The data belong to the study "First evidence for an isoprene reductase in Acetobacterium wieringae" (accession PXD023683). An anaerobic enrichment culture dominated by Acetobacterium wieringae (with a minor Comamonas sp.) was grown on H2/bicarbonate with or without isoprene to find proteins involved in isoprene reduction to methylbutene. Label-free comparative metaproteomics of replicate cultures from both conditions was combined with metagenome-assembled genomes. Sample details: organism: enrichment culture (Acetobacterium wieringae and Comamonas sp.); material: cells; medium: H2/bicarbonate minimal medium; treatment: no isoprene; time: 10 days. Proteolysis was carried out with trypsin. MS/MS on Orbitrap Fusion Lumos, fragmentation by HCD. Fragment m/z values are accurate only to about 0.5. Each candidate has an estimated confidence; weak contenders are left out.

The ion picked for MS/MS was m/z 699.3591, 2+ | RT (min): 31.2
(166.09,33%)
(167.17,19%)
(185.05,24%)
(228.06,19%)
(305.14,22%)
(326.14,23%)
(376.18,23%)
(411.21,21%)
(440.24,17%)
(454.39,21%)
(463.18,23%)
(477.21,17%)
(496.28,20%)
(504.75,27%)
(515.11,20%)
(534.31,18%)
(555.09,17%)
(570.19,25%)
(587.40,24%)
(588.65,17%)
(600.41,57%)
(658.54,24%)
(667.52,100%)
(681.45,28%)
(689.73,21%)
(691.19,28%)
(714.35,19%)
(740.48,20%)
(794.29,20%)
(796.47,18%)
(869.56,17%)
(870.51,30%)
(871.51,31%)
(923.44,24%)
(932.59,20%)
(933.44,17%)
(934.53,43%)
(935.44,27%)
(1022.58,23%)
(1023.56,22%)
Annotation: {"y9": 935.44, "b8": 923.44, "y11^2": 587.40, "b3": 326.14, "b4": 463.18, "y4": 376.18, "b9": 1022.58, "y3": 305.14, "b5": 534.31}
Top candidate: [Gln->pyro-Glu]-QITHAM[Oxidation]ELVASAK
Certainty: 99%
Other possibilities: -
Modified residues: cyclisation to pyroglutamate on the N-terminus and oxidation on M6
Share of listed intensity explained: 20%
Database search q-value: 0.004
Precursor neutral mass: 1396.704 Da
Residues whose order the peaks leave open: Q1-I2, M6-L8, S11-K13